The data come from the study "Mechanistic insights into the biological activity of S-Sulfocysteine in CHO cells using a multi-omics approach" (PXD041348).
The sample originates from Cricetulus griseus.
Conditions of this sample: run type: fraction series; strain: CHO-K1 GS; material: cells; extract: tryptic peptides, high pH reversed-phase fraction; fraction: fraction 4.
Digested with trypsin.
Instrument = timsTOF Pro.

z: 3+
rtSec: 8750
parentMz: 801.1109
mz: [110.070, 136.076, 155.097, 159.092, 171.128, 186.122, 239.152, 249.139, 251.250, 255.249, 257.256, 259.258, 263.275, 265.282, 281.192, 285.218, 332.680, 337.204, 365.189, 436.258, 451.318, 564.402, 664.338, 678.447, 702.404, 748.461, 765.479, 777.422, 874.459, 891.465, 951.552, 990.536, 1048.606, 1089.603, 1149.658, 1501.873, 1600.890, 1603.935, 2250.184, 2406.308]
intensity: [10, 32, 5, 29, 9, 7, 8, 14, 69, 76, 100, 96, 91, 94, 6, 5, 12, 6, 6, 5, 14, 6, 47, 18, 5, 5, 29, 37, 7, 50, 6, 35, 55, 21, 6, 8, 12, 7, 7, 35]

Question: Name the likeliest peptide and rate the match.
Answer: (tmtpro)-MNNINVVYTPWSNLK(tmtpro)
Confidence in the match: 99%

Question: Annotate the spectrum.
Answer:
m/z 136.076: imm Y
m/z 159.092: imm W
m/z 436.258: b1
m/z 451.318: y1
m/z 564.402: y2
m/z 664.338: b3
m/z 678.447: y3
m/z 765.479: y4
m/z 777.422: b4
m/z 891.465: b5
m/z 951.552: y5
m/z 990.536: b6
m/z 1048.606: y6
m/z 1089.603: b7
m/z 1149.658: y7

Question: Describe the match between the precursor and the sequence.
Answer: By calculation the m/z is 801.1113, which means an error of -0.5 ppm.

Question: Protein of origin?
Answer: Coiled-coil domain-containing protein 25 (Ccdc25, A0A8C2M417), residues 85 to 99; number of other genes with the same peptide: 1.